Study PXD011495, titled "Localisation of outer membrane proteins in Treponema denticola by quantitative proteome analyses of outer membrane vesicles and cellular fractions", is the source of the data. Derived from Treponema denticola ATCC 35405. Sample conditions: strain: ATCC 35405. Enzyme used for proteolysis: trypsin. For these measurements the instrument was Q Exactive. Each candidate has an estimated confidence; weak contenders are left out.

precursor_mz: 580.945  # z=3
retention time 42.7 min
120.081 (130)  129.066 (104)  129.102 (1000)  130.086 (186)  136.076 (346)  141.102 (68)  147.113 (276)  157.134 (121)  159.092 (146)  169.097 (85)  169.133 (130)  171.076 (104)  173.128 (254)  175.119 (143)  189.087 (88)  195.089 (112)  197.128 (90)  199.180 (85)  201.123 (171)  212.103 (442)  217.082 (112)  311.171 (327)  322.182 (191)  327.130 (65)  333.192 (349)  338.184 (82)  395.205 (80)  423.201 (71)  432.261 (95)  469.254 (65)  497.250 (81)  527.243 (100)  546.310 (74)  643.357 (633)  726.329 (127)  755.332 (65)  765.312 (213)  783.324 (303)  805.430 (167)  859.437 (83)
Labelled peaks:
ion	m/z
y1 +K	147.113
y2 +W	333.192
y3 +V	432.261
y5 +PN	643.357
y5^2	322.182
y7 +TD	859.437
b4	423.201
b4^2	212.103
b8	783.324
y1-H2O	129.102
y1-NH3	130.086
b8-H2O	765.312
a2	201.123
a4	395.205
a8	755.332
internal TD-CO	189.087
internal GH	195.089
internal TD	217.082
internal PNV	311.171
internal DPN	327.130
internal PNVW	497.250
immonium W	159.092
Top candidate: VEGHTDSGVTDPNVWK - secure
Modified residues: none | Chemical formula: C75H113N21O27 | Monoisotopic mass: 1739.8115 Da | Bonds covered: 7 of 15 | Residues the ladder does not order: V1-H4, T5-G8, T10-D11, P12-N13